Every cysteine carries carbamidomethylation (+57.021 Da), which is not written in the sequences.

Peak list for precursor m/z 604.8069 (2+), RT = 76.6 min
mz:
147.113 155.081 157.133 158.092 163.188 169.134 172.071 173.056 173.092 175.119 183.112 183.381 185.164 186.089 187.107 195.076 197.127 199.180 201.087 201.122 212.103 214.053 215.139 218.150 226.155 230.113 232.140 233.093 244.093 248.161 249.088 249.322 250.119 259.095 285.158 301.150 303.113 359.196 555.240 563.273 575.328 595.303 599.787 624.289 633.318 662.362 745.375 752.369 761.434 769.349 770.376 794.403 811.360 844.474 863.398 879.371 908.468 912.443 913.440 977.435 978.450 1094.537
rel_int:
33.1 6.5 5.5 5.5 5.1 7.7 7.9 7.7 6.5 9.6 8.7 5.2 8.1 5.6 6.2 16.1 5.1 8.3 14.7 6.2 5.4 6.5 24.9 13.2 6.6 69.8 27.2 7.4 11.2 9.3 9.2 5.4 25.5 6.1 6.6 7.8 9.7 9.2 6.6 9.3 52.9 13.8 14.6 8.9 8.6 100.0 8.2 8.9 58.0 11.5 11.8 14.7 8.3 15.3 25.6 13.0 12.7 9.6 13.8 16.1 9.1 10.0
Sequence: AGATM[+15.9949]VSPFVGR
Assignment confidence: 98%
Other candidates: none found
Modifications: oxidation on M5
Calculated monoisotopic mass: 1207.6019 Da
Cleavages seen: 6 of 11
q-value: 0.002
Source protein: Probable transaldolase (tal, Q6MRM6)
Protein's organism: Bdellovibrio bacteriovorus
Ions assigned: 175.119 = y1; 232.140 = y2; 575.328 = y5; 662.362 = y6; 761.434 = y7; 908.468 = y8; 301.150 = b4; 158.092 = y1-17; 212.103 = int(GAT-18); 230.113 = int(GAT)

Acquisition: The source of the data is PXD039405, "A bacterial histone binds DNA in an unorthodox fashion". Recorded for this sample: organism: Bdellovibrio bacteriovorus; material: cells; extract: whole cell extract; method: Q Exactive, HCD, 120 min gradient. Enzyme used for proteolysis: trypsin. MS2 fragmentation method: HCD.